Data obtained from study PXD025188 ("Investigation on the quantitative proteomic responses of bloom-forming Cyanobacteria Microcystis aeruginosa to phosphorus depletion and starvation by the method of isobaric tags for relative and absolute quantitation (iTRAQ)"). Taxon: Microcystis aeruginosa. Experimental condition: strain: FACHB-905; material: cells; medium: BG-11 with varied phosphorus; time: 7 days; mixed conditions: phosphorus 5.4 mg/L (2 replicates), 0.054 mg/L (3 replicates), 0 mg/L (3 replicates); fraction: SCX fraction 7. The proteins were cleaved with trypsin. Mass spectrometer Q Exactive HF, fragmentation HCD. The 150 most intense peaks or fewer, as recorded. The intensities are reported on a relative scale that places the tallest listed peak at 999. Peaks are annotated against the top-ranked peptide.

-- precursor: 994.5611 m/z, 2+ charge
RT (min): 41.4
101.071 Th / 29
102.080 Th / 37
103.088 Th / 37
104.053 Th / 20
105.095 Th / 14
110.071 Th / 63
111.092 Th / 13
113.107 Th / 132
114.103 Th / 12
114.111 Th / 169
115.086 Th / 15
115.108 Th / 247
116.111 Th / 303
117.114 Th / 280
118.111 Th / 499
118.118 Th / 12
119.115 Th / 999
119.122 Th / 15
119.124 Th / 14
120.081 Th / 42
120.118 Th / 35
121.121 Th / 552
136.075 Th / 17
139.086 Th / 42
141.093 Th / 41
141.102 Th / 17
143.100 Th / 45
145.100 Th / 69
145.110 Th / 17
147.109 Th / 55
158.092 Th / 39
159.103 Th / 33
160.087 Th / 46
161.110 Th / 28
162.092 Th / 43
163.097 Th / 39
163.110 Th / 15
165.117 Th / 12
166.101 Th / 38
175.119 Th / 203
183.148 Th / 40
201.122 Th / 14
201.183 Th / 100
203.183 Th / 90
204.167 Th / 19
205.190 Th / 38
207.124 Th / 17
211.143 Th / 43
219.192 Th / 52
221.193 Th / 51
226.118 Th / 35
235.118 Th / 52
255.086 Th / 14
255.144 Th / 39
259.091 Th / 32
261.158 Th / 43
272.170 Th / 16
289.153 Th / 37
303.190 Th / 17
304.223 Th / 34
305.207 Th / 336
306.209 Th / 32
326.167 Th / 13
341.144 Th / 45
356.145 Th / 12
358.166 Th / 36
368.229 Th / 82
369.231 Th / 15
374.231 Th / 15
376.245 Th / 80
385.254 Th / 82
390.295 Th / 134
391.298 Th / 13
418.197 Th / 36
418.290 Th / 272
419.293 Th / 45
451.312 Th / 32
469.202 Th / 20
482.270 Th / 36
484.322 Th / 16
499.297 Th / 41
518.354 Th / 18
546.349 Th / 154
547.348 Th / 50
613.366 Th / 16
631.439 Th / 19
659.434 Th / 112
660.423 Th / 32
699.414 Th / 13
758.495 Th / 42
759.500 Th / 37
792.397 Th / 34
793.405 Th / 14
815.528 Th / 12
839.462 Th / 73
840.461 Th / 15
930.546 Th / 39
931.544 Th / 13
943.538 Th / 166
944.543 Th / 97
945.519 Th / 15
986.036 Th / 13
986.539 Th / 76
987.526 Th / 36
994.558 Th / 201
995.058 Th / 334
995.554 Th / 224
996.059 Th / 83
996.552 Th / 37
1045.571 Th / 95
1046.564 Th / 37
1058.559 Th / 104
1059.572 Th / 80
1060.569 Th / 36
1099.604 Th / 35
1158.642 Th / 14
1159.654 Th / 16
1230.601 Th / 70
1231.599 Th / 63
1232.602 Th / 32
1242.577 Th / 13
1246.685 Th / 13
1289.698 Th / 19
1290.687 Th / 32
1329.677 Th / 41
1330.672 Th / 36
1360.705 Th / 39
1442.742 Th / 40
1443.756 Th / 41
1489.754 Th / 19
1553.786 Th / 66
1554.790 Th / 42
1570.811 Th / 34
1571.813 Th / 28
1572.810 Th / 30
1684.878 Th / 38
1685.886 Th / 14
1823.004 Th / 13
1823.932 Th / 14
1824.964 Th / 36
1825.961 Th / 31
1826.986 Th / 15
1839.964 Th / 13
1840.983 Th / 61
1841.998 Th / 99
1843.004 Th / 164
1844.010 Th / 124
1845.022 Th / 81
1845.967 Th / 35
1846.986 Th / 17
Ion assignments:
- 175.119: y(1)
- 385.254: y(3)
- 499.297: y(4)
- 699.414: y(6)
- 943.538: y(8)
- 1058.559: y(9)
- 1230.601: y(11)
- 1329.677: y(12)
- 1442.742: y(13)
- 1570.811: y(14)
- 418.290: b(1)
- 546.349: b(2)
- 659.434: b(3)
- 758.495: b(4)
- 815.528: b(5)
- 930.546: b(6)
- 1045.571: b(7)
- 1158.642: b(8)
- 1289.698: b(9)
- 158.092: y(1)-17
- 368.229: y(3)-17
- 482.270: y(4)-17
- 1553.786: y(14)-17
- 390.295: a(1)
- 518.354: a(2)
- 631.439: a(3)
- 986.036: p-17^2
- 994.558: p^2
- 101.071: immonium Q
- 104.053: immonium M
- 113.107: reporter
- 114.103: reporter
- 114.111: reporter
- 115.108: reporter
- 116.111: reporter
- 117.114: reporter
- 118.111: reporter
- 118.118: reporter
- 119.115: reporter
- 119.122: reporter
- 120.118: reporter
- 121.121: reporter
- 369.231: y(3)-17 M+1
- 391.298: a(1) M+1
- 419.293: b(1) M+1
- 547.348: b(2) M+1
- 759.500: b(4) M+1
- 931.544: b(6) M+1
- 944.543: y(8) M+1
- 995.058: p^2 M+1
- 995.554: p^2 M+2
- 996.059: p^2 M+3
- 1059.572: y(9) M+1
- 1060.569: y(9) M+2
- 1159.654: b(8) M+1
- 1231.599: y(11) M+1
- 1232.602: y(11) M+2
- 1330.672: y(12) M+1
- 1443.756: y(13) M+1
- 1554.790: y(14)-17 M+1
- 1571.813: y(14) M+1
- 1572.810: y(14) M+2
Possible identities: {"[+304.2054]-IQLVGDDLMVTNPIR": "99%"}
Mods: an iTRAQ 8-plex tag on the N-terminus | Molecular formula: C80[13C]7H150N23[15N]O26S | Calculated monoisotopic mass: 1987.1079 Da | Matched intensity: 66% | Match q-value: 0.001 | From protein: Enolase (eno, B0JMP6) | Protein positions: 310-324 | Observed mass: 1987.108 Da | Stretches of unproven order: V10-T11, P13-I14